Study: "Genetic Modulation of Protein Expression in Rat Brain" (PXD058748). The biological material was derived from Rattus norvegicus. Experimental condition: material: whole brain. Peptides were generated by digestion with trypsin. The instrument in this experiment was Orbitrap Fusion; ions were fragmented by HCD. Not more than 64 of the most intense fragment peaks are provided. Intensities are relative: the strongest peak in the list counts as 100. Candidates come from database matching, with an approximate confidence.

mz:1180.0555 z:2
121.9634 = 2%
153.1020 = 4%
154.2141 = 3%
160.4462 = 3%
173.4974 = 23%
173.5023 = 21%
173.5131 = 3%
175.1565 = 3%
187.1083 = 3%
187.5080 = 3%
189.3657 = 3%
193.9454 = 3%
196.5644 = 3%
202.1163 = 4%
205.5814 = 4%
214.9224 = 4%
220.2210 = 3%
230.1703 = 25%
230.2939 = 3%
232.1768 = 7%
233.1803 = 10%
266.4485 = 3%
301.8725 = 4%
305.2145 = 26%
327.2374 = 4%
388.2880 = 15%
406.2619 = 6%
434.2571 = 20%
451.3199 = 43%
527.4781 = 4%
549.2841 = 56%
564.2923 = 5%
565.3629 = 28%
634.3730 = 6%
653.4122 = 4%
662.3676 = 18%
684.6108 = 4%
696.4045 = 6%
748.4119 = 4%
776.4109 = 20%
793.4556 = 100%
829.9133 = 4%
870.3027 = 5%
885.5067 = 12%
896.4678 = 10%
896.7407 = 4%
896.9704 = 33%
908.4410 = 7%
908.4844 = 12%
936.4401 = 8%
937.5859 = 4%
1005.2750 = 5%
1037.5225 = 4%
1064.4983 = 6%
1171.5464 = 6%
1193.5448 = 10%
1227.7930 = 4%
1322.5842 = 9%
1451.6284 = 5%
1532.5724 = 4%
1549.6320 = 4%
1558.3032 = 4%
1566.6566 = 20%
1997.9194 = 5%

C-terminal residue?
Lysine (K)

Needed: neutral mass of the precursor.
2358.096 Da [(m/z − 1.00728) × 2].

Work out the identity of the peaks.
- 451.32: y1
- 565.36: y2
- 696.40: y3
- 793.46: y4
- 908.48: y5
- 1037.52: y6
- 434.26: b1
- 549.28: b2
- 662.37: b3
- 776.41: b4
- 936.44: b5
- 1064.50: b6
- 1193.54: b7
- 1322.58: b8
- 1451.63: b9
- 1566.66: b10
- 1549.63: b10-NH3
- 406.26: a1
- 634.37: a3
- 748.41: a4
- 908.44: a5
- 1171.55: p-NH3²⁺
- 305.21: whole tag

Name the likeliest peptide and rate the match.
(+304.21)-EDLNC(+57.02)QEEEDPMNK(+304.21) 99%